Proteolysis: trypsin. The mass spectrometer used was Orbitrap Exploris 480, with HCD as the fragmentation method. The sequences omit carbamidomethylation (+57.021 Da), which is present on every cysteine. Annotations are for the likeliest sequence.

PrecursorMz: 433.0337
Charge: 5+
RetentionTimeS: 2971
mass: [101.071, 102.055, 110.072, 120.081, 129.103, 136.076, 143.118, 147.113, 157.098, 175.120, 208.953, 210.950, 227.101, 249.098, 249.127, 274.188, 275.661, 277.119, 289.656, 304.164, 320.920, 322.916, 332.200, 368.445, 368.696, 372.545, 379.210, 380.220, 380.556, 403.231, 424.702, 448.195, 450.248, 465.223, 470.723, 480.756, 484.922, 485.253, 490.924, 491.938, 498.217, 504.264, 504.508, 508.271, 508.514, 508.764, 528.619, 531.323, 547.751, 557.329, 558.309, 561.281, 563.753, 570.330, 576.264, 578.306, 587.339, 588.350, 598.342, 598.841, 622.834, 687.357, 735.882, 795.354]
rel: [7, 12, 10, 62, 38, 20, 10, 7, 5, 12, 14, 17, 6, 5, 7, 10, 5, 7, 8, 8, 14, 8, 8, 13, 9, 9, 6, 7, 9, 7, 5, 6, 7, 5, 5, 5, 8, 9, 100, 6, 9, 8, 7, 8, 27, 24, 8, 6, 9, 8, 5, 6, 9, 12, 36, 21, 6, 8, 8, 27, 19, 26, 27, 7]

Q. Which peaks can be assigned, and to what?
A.
- y12+++, 490.92
- y12++, 735.88
- y11++, 687.36
- b5, 578.31
- y10++, 622.83
- imm(E), 102.06
- y1, 175.12
- y2, 274.19
- imm(H), 110.07
- y9+++, 372.55
- b5++, 289.66
- y13+++, 528.62
- imm(Q), 101.07
- b4, 450.25
- y6++, 380.22
- y3, 403.23
- b3, 379.21
- b5-NH3, 561.28
- y4, 531.32
- internal-QHAQ, 465.22
- y9++, 558.31

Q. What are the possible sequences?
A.
1. LQHAQLPEEARELDKEVR - very strong, 99%

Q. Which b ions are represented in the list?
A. b3, b4 and b5.

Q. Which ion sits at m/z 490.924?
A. m/z 490.924 corresponds to y12+++, i.e. the last 12 residues (PEEARELDKEVR), charge 3+.